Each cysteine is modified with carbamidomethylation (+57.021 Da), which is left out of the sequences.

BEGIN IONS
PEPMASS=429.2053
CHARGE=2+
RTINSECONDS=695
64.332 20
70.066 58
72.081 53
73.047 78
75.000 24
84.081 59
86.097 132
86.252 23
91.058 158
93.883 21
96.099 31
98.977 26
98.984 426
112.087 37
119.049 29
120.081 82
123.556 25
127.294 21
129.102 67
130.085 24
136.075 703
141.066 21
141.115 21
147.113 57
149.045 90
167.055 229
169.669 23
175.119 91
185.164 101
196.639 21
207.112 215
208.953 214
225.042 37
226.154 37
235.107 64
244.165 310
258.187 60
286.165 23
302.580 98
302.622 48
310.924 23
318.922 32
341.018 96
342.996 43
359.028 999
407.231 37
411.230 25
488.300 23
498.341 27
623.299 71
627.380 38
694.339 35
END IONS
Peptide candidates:
1) YASEYPK (confidence 98%)
PTMs: none; Calculated mass: 856.3967 Da; Precursor error: -0.7 ppm; Matched intensity: 33%; Cleavages seen: 5 of 6; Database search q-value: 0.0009; Protein: Transketolase (ASPBRDRAFT_194499, A0A1L9UPI5); Position in protein: 319-325; Taxon: Aspergillus brasiliensis; Residues whose order the peaks leave open: S3-E4
Assignments: 147.11 = y1; 244.17 = y2; 407.23 = y3; 623.30 = y5; 694.34 = y6; 235.11 = b2; 129.10 = y1-H2O; 130.09 = y1-NH3; 226.15 = y2-H2O; 207.11 = a2; 70.07 = immonium P; 84.08 = immonium K-NH3; 136.08 = immonium Y

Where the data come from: The material is from Aspergillus brasiliensis CBS 101740. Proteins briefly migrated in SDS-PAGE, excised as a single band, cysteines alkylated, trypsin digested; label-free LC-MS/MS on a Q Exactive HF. Conditions of this sample: strain: CBS 101740; material: conidia; treatment: untreated control; dose: 0 J/cm2. For digestion, trypsin was used. Mass spectrometer: Q Exactive HF.